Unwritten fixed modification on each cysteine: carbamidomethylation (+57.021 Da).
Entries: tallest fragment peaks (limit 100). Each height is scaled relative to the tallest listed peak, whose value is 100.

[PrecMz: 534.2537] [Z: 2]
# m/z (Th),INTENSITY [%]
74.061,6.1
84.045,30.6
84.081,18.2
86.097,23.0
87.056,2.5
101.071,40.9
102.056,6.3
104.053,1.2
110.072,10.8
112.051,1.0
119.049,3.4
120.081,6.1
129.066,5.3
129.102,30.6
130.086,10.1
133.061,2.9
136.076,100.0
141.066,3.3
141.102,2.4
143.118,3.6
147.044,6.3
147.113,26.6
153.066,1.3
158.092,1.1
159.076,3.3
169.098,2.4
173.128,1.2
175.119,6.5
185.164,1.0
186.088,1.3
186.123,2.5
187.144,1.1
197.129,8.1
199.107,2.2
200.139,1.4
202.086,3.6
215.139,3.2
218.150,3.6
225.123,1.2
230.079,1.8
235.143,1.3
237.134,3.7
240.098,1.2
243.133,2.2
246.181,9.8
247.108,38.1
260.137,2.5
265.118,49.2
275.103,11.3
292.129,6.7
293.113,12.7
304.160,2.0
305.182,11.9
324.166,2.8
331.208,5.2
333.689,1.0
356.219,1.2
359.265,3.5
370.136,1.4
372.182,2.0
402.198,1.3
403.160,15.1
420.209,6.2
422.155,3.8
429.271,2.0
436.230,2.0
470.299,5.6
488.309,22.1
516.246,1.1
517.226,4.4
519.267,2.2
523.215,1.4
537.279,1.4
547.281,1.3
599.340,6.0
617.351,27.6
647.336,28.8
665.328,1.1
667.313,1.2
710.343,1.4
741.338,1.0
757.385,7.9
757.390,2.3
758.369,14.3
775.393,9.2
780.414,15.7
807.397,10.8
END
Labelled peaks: {"y1 +K": 147.113, "y2 +A": 218.150, "y3 +S": 305.182, "y4 +D": 420.209, "y6 +LN": 647.336, "y7 +Q": 775.393, "b2 +EY": 293.113, "y1-H2O": 129.102, "y1-NH3": 130.086, "y2-H2O": 200.139, "y4-H2O": 402.198, "y7-H2O": 757.385, "y7-NH3": 758.369, "b2-H2O": 275.103, "b3-H2O": 403.160, "b4-H2O": 516.246, "b4-NH3": 517.226, "a1": 102.056, "a2": 265.118, "int. SA-H2O": 141.066, "int. SA": 159.076, "int. ND": 230.079, "int. YQ": 292.129, "Imm-E-H2O": 84.045, "Imm-K-NH3": 84.081, "Imm-L/I": 86.097, "Imm-N": 87.056, "Imm-Q": 101.071, "Imm-Y": 136.076}
ID: EYQLNDSAK
Assignment confidence: secure, 99%
Mods: none; Elemental formula: C45H70N12O18; Matched intensity: 64%; Bonds covered: 6 of 8; Species: Mus musculus; Precursor neutral mass: 1066.493 Da; Order taken from the database: E1-Y2, L4-N5

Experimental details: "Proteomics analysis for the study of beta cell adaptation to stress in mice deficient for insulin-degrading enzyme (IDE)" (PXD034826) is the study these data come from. Sample from Mus musculus. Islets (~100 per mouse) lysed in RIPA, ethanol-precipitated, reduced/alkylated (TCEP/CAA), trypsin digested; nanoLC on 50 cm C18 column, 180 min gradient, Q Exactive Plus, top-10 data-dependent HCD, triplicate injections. Experimental condition: strain: NOD; material: pancreatic islets. The proteins were cleaved with trypsin. Multiply charged fragments may be listed at their singly charged m/z, since the data were charge-deconvoluted.